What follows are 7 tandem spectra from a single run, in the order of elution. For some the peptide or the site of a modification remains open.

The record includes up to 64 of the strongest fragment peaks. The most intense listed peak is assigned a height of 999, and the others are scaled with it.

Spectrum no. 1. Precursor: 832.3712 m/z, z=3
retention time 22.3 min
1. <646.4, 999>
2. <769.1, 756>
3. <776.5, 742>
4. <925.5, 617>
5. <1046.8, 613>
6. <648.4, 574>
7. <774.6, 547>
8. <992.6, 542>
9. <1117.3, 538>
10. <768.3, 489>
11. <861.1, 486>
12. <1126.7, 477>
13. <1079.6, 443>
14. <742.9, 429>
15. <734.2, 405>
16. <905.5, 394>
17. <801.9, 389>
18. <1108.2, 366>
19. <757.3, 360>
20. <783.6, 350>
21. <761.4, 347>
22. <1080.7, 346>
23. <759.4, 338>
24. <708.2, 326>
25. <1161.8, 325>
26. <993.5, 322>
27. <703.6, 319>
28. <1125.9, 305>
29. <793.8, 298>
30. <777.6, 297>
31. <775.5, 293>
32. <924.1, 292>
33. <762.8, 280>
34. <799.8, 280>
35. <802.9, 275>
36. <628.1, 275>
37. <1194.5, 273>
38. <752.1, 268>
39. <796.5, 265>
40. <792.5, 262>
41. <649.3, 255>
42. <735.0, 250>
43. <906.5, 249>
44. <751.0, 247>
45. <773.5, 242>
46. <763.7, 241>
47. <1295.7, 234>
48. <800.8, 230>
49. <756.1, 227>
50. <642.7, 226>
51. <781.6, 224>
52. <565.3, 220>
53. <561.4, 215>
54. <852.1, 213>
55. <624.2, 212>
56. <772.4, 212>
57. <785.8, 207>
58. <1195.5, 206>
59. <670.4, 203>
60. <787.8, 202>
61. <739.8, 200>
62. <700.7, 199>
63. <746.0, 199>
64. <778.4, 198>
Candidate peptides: {"ATTEN(+0.98)QKPAEQTDSSEQSSTEPK via the M+1 peak": "35%", "ATTEN(+0.98)QKPAEQ(+0.98)TDSSEQSSTEPK": "35%", "ATTENQ(+0.98)KPAEQ(+0.98)TDSSEQSSTEPK": "10%", "ATTEN(+0.98)QKPAEQTDSSEQ(+0.98)SSTEPK": "5%", "anything else": "15%"}
Peaks accounted for (best match): 561.4 (y5); 648.4 (y6); 776.5 (y7); 905.5 (y8); 992.6 (y9); 1079.6 (y10); 1194.5 (y11); 1295.7 (y12); 861.1 (y16^2+); 1046.8 (y19^2+); 1161.8 (y21^2+); 646.4 (b6); 774.6 (b7); 752.1 (b14^2+); 924.1 (b17^2+); 649.3 (y6 isotope); 775.5 (b7 isotope); 777.6 (y7 isotope); 906.5 (y8 isotope); 993.5 (y9 isotope); 1080.7 (y10 isotope); 1195.5 (y11 isotope)

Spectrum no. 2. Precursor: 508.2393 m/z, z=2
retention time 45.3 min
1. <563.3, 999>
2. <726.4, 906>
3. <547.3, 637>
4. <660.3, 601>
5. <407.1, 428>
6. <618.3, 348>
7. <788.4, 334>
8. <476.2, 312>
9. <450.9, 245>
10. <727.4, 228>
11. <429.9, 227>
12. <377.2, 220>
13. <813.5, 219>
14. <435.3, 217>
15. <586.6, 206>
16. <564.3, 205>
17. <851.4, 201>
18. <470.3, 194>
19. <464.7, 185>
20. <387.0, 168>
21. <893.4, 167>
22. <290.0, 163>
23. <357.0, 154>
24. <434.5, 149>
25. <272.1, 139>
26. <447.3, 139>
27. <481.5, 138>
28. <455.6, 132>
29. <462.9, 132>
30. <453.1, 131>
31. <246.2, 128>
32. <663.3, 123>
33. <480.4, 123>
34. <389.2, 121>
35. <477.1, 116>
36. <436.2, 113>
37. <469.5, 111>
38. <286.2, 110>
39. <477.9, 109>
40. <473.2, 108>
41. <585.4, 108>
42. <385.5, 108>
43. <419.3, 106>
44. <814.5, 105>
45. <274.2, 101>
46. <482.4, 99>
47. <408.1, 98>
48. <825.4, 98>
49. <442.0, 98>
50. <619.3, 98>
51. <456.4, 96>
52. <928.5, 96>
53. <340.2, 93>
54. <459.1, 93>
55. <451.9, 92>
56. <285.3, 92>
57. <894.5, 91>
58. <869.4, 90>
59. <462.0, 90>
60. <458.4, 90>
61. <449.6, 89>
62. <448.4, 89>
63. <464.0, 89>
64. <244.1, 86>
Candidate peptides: {"SN(+0.98)SYSVMVK": "98%"}
Precursor error: -5.1 ppm
Peaks accounted for: 246.2 (y2); 377.2 (y3); 476.2 (y4); 563.3 (y5); 726.4 (y6); 813.5 (y7); 407.1 (y7^2+); 928.5 (y8); 464.7 (y8^2+); 290.0 (b3); 453.1 (b4); 869.4 (b8); 272.1 (b3-H2O); 477.1 (y4 isotope); 564.3 (y5 isotope); 727.4 (y6 isotope); 814.5 (y7 isotope)

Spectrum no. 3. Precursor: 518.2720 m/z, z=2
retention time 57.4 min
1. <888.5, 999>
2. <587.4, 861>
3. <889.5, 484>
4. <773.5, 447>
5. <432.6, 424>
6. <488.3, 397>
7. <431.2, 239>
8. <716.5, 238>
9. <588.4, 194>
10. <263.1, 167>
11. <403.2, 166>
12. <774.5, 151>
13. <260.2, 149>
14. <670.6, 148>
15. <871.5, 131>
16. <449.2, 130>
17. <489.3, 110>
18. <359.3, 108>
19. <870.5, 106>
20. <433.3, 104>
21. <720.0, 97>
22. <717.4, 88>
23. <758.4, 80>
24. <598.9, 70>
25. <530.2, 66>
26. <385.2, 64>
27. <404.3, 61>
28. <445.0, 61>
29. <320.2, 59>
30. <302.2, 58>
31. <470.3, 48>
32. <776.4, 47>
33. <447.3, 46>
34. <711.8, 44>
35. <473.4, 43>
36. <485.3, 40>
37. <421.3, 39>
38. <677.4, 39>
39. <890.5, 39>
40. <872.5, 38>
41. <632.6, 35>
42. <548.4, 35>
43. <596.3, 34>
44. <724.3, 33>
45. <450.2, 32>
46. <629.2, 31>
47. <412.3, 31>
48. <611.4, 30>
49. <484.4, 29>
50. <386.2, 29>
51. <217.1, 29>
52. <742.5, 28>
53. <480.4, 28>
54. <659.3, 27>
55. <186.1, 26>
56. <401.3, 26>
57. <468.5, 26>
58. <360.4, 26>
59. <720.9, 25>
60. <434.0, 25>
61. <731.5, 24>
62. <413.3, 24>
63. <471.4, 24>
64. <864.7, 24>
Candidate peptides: {"FN(+0.98)GEVEVLK": "99%"}
Precursor error: +1.0 ppm
Peaks accounted for: 260.2 (y2); 359.3 (y3); 488.3 (y4); 587.4 (y5); 716.5 (y6); 773.5 (y7); 888.5 (y8); 263.1 (b2); 320.2 (b3); 449.2 (b4); 548.4 (b5); 677.4 (b6); 776.4 (b7); 470.3 (y4-H2O); 870.5 (y8-H2O); 302.2 (b3-H2O); 431.2 (b4-H2O); 530.2 (b5-H2O); 659.3 (b6-H2O); 758.4 (b7-H2O); 871.5 (y8-NH3 or b8-H2O); 360.4 (y3 isotope); 450.2 (b4 isotope); 489.3 (y4 isotope); 588.4 (y5 isotope); 717.4 (y6 isotope); 774.5 (y7 isotope)

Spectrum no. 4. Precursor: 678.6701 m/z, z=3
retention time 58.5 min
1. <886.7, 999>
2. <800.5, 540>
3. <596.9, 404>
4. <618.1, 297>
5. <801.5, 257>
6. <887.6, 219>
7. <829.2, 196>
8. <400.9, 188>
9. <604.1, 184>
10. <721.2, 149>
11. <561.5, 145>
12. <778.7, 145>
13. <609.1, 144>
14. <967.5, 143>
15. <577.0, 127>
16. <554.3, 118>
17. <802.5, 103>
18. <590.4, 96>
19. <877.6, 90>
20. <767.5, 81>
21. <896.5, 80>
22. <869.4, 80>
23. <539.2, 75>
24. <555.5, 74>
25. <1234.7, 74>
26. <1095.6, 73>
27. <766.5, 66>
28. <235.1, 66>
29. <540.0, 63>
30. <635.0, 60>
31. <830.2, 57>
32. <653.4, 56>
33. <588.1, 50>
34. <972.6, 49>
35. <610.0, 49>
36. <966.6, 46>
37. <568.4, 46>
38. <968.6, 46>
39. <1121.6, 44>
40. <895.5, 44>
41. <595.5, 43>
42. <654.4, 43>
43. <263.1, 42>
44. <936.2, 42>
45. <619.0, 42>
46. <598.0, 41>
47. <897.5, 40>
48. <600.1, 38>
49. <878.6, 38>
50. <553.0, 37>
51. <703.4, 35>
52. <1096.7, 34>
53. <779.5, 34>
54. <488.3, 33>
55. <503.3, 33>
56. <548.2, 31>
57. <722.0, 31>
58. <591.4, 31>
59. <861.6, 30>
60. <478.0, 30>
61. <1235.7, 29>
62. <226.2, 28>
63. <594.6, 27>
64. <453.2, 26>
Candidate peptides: {"YVDTN(+0.98)NRQEIPLSPMQK": "55%", "YVDTNN(+0.98)RQEIPLSPMQK": "25%", "YVDTNNRQ(+0.98)EIPLSPMQK": "15%"}
Peaks accounted for (best match): 503.3 (y4); 590.4 (y5); 703.4 (y6); 800.5 (y7); 400.9 (y7^2+); 721.2 (y12^2+); 778.7 (y13^2+); 829.2 (y14^2+); 886.7 (y15^2+); 263.1 (b2); 1121.6 (b9); 561.5 (b9^2+); 1234.7 (b10); 618.1 (b10^2+); 766.5 (b13^2+); 577.0 (y10-H2O^2+); 877.6 (y15-H2O^2+); 609.1 (b10-H2O^2+); 235.1 (a2); 591.4 (y5 isotope); 801.5 (y7 isotope); 1235.7 (b10 isotope)

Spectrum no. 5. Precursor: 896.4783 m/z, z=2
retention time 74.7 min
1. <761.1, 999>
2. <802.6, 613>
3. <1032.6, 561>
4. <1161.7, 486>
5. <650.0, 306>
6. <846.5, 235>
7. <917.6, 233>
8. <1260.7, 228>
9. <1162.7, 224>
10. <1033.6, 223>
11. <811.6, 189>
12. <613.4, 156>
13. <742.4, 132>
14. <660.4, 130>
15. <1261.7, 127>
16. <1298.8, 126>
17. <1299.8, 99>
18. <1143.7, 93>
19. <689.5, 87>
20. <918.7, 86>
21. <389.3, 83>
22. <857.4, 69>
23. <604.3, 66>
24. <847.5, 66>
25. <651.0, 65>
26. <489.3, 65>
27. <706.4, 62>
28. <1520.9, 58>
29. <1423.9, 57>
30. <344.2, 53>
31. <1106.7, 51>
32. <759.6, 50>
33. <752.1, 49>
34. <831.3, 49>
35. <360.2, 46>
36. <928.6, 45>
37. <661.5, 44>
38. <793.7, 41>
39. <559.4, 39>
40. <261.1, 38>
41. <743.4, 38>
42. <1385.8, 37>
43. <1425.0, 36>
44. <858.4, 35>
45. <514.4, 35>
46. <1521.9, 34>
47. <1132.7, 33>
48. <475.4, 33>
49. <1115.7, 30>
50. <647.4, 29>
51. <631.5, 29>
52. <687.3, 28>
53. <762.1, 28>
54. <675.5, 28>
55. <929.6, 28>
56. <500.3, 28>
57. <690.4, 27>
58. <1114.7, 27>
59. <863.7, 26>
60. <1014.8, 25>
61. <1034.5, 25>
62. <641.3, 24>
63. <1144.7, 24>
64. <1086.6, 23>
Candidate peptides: {"IGTPYVEN(+0.98)ASVTGIIEK": "99%"}
Precursor error: +6.6 ppm
Peaks accounted for: 389.3 (y3); 559.4 (y5); 660.4 (y6); 759.6 (y7); 846.5 (y8); 917.6 (y9); 1032.6 (y10); 1161.7 (y11); 1260.7 (y12); 1423.9 (y13); 1520.9 (y14); 761.1 (y14^2+); 811.6 (y15^2+); 631.5 (b6); 1132.7 (b11); 802.6 (y15-H2O^2+); 514.4 (b5-H2O); 613.4 (b6-H2O); 742.4 (b7-H2O); 857.4 (b8-H2O); 928.6 (b9-H2O); 1114.7 (b11-H2O); 1115.7 (b11-NH3); 1385.8 (b14-H2O); 661.5 (y6 isotope); 918.7 (y9 isotope); 1162.7 (y11 isotope); 1261.7 (y12 isotope); 1425.0 (y13 isotope); 1521.9 (y14 isotope)

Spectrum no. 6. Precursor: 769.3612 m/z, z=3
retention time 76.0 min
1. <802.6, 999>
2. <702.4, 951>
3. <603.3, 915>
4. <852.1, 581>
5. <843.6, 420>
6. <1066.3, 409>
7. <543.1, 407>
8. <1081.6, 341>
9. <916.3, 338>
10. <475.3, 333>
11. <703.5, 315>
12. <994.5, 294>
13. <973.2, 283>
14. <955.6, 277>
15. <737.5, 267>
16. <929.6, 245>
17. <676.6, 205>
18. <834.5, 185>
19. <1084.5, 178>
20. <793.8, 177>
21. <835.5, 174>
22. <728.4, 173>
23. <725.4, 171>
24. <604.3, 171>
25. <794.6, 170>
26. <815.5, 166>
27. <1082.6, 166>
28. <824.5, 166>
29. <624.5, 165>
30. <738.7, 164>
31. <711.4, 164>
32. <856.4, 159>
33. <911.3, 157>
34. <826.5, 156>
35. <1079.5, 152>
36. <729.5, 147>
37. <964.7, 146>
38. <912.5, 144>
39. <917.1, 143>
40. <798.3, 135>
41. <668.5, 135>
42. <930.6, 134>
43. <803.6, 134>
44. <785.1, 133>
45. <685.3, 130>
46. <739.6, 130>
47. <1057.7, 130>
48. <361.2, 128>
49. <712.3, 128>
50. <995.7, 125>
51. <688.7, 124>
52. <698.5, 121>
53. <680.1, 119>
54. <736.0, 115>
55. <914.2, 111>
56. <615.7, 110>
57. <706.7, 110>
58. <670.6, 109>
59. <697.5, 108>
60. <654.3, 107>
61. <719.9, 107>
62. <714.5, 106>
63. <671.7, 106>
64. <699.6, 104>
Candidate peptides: {"NFHSQNQVEYENLVQNWR via the M+1 peak": "60%", "NFHSQNQVEYEN(+0.98)LVQNWR": "25%", "anything else": "15%"}
Peaks accounted for (best match): 361.2 (y2); 475.3 (y3); 603.3 (y4); 702.4 (y5); 815.5 (y6); 929.6 (y7); 725.4 (y11^2+); 728.4 (b6); 856.4 (b7); 1084.5 (b9); 543.1 (b9^2+); 624.5 (b10^2+); 802.6 (b13^2+); 852.1 (b14^2+); 916.3 (b15^2+); 973.2 (b16^2+); 1066.3 (b17^2+); 711.4 (b6-NH3); 604.3 (y4 isotope); 703.5 (y5 isotope); 930.6 (y7 isotope)

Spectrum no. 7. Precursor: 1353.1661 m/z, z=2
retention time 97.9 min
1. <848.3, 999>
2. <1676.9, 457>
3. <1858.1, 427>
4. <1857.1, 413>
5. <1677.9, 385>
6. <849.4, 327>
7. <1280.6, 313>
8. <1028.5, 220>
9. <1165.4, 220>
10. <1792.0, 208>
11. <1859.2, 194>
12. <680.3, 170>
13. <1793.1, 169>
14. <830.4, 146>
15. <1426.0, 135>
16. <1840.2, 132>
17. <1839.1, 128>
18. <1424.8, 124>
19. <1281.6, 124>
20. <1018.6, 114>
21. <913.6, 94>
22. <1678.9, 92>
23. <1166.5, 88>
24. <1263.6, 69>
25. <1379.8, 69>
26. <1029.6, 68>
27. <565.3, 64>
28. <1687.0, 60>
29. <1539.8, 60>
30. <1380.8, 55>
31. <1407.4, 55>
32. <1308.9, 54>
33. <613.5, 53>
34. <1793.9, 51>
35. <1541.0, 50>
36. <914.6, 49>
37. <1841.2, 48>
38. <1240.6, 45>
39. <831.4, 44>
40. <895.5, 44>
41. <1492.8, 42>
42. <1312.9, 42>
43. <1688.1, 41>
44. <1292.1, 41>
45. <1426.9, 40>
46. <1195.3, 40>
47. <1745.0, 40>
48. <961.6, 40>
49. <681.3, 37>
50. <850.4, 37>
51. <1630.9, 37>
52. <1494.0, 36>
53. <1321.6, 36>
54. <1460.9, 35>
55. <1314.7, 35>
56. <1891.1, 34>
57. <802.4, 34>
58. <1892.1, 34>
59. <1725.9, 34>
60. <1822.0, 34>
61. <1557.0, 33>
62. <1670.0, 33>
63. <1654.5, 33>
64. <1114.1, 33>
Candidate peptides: {"IIGITDSNVDPSLVDFGIPAN(+0.98)DDSTK via the M+1 peak": "90%"}
Peaks accounted for: 565.3 (y5); 680.3 (y6); 848.3 (y8); 961.6 (y9); 1018.6 (y10); 1165.4 (y11); 1280.6 (y12); 1379.8 (y13); 1492.8 (y14); 1676.9 (y16); 1792.0 (y17); 1891.1 (y18); 613.5 (b6); 913.6 (b9); 1028.5 (b10); 1424.8 (b14); 1539.8 (b15); 1687.0 (b16); 1857.1 (b18); 830.4 (y8-H2O); 1263.6 (y12-NH3); 895.5 (b9-H2O); 1308.9 (b13-NH3); 1670.0 (b16-NH3); 1725.9 (b17-H2O); 1839.1 (b18-H2O); 681.3 (y6 isotope); 849.4 (y8 isotope); 914.6 (b9 isotope); 1029.6 (b10 isotope); 1166.5 (y11 isotope); 1281.6 (y12 isotope); 1380.8 (y13 isotope); 1494.0 (y14 isotope); 1541.0 (b15 isotope); 1677.9 (y16 isotope); 1688.1 (b16 isotope); 1793.1 (y17 isotope); 1840.2 (b18-H2O isotope); 1858.1 (b18 isotope); 1892.1 (y18 isotope)

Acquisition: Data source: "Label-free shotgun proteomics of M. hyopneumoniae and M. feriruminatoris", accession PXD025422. Organisms in this study: Mesomycoplasma hyopneumoniae 232 and Mycoplasma feriruminatoris. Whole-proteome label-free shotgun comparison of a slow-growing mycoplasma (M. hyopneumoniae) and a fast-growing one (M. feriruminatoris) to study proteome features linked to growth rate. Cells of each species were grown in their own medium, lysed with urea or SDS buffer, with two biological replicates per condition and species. The proteins underwent trypsin digestion. Spectra from LTQ Orbitrap Velos, fragmentation method CID. Fragments were measured at unit resolution, so match them within 0.5 m/z.